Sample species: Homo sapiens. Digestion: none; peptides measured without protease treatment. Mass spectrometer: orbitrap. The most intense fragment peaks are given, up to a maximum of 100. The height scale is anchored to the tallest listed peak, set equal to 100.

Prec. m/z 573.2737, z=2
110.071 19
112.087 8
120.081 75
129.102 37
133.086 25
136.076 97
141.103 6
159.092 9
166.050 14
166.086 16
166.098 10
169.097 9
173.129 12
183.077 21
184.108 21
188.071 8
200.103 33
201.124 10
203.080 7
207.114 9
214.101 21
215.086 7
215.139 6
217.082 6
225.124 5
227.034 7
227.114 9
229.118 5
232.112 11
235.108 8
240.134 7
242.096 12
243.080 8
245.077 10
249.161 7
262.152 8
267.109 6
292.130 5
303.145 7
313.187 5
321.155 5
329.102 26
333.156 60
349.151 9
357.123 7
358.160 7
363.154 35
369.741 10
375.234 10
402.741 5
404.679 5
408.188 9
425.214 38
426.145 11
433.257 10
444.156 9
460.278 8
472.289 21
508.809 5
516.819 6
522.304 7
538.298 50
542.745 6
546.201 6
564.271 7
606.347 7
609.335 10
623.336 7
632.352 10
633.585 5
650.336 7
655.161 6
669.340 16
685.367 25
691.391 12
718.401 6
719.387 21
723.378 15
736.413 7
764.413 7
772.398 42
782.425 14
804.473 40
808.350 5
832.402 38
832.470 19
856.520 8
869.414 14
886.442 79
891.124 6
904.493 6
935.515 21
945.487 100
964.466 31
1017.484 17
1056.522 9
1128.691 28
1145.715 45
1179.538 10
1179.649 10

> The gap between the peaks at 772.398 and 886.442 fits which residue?
The peaks are 114.044 apart, matching asparagine (N) with residue mass 114.043.

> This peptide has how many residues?
Residues: 9.

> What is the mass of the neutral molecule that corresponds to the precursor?
With 1.00728 as the proton mass, (m/z − 1.00728) × 2 = 1144.533 Da.

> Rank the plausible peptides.
QMNSFLSRY [almost certain]

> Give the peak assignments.
136.076: immonium Y; 886.442: y7; 120.081: immonium F; 538.298: y4; 772.398: y6; 425.214: y3; 964.466: b8; 685.367: y5; 1017.484: y8; 869.414: y7-NH3; 242.096: b2-H2O; 232.112: a2; 444.156: b4-NH3; 408.188: y3-NH3; 349.151: int NSF; 243.080: b2-NH3; 112.087: immonium R-NH3; 564.271: parent-H2O²⁺; 357.123: b3-NH3; 321.155: y2-NH3